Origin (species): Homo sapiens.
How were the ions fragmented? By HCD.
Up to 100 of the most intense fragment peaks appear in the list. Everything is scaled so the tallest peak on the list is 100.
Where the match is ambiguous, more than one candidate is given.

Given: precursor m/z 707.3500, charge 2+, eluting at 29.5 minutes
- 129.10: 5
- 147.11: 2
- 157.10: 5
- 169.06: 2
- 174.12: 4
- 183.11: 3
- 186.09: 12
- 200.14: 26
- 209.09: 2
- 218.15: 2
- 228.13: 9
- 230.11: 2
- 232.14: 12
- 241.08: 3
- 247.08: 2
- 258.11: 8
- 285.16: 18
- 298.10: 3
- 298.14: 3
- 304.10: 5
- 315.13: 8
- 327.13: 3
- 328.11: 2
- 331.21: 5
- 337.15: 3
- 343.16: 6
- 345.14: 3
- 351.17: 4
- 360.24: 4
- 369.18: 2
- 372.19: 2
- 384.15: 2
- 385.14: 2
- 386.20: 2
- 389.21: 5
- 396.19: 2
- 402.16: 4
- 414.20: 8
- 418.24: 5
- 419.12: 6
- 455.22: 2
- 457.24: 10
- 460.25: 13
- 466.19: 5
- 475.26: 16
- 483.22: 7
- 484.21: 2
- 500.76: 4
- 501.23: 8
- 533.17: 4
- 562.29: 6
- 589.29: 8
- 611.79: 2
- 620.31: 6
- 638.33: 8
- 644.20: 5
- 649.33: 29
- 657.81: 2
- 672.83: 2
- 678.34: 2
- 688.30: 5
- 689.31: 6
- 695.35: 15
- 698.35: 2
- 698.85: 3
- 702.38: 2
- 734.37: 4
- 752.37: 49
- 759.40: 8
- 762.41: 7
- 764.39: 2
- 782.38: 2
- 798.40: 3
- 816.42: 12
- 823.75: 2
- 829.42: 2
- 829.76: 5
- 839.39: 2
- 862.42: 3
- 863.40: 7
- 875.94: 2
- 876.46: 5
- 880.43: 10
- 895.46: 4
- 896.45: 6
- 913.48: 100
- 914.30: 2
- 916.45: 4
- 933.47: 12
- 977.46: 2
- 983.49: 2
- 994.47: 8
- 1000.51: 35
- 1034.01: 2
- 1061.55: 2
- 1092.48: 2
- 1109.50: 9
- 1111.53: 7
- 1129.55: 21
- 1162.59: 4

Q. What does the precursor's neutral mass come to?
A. The neutral mass is 1412.685 Da, from (m/z − 1.00728) × 2.

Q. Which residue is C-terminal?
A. Lysine, i.e. K.

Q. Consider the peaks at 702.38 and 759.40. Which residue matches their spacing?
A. It works out to 57.02, which fits glycine (G) (residue mass 57.02).

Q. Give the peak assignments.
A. {"y1": 147.11, "y2": 218.15, "y4": 389.21, "y5": 460.25, "y6": 589.29, "y7": 702.38, "y8": 759.40, "y9": 816.42, "y10": 913.48, "y10^2": 457.24, "y11": 1000.51, "y11^2": 500.76, "y12": 1129.55, "y14^2": 657.81, "b2": 157.10, "b3": 285.16, "b4": 414.20, "b5": 501.23, "y2-18": 200.14, "y4-17": 372.19, "y10-18": 895.46, "y10-17": 896.45, "y11-17": 983.49, "y12-18": 1111.53, "y13-18^2": 620.31, "b4-18": 396.19, "b5-18": 483.22, "b5-17": 484.21, "a2": 129.10, "a4": 386.20, "p-18^2": 698.35, "p-17^2": 698.85, "int. GQ": 186.09, "int. GGL": 228.13, "int. QE-28": 230.11, "int. QE": 258.11, "int. GQE": 315.13, "int. QES-18": 327.13, "int. QES": 345.14, "int. GQES": 402.16}

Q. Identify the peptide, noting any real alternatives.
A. VGQESPGGLEAGNAK
Certainty: confident, 99%

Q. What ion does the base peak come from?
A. m/z 913.48 is due to y10, that is, the last 10 residues (PGGLEAGNAK), charge 1+.